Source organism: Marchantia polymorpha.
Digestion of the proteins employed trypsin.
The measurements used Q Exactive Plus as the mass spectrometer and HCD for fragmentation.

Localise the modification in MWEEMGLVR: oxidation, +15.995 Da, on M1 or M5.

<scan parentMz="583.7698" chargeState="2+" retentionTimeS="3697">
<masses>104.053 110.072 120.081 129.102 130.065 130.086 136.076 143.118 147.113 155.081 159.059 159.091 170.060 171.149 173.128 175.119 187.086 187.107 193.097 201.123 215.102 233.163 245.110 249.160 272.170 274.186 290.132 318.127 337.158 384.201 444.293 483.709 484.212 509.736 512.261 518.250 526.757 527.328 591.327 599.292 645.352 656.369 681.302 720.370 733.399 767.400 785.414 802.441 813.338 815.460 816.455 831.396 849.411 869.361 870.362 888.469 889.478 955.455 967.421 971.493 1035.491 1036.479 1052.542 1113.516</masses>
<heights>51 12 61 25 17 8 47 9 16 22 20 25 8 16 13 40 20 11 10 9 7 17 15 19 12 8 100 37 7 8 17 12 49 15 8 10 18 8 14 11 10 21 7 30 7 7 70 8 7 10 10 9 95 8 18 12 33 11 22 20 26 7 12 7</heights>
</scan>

The modification is located at M5, i.e. MWEEM[Oxidation]GLVR. Agreement with b(2) at 318.127, y(6) at 720.370 and y(7) at 849.411 is found for M5 but not for M1.

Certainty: very high
Identified fragments:
a(2) 290.13
y(7) 849.41
y(7)-CH4SO 785.41
M immonium 104.05
y(1) 175.12
b(2) 318.13
y(6) 720.37
y(8) 1035.49
W immonium 159.09
y(6)-CH4SO 656.37
y(8)-CH4SO 971.49
y(4) 444.29
y(8)-NH3²⁺ 509.74
y(5) 591.33
y(8)²⁺ 518.25
y(7)-H2O 831.40
y(5)-CH4SO 527.33
y(2) 274.19